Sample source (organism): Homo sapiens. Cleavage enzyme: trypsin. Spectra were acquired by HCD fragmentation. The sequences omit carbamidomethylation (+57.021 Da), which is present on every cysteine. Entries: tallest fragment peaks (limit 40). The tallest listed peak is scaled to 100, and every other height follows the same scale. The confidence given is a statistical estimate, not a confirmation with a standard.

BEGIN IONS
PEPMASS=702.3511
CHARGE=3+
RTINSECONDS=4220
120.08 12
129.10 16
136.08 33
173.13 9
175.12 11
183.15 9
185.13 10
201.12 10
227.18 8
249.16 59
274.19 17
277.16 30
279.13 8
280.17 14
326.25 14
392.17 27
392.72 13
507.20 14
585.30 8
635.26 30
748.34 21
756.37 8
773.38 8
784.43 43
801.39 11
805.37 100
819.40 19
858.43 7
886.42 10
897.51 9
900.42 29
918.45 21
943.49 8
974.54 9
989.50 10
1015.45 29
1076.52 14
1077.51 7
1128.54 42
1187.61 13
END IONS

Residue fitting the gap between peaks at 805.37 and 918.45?
With a residue mass of 113.08, leucine or isoleucine (L/I) matches the gap of 113.08.

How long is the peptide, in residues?
19 residues.

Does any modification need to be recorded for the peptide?
Modifications to report: none.

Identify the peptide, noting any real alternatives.
- SLKEMETPLSALGIQDGCR, probability 0.90

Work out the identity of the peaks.
175.12 is y1; 392.17 is y3; 507.20 is y4; 635.26 is y5; 748.34 is y6; 805.37 is y7; 918.45 is y8; 989.50 is y9; 1076.52 is y10; 201.12 is b2; 819.40 is b7; 1187.61 is b11; 801.39 is b7-H2O; 585.30 is b11-H2O^2+; 173.13 is a2; 185.13 is int(AL)

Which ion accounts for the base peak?
At m/z 805.37 the ion is y7, which denotes the last 7 residues (GIQDGCR), charge 1+.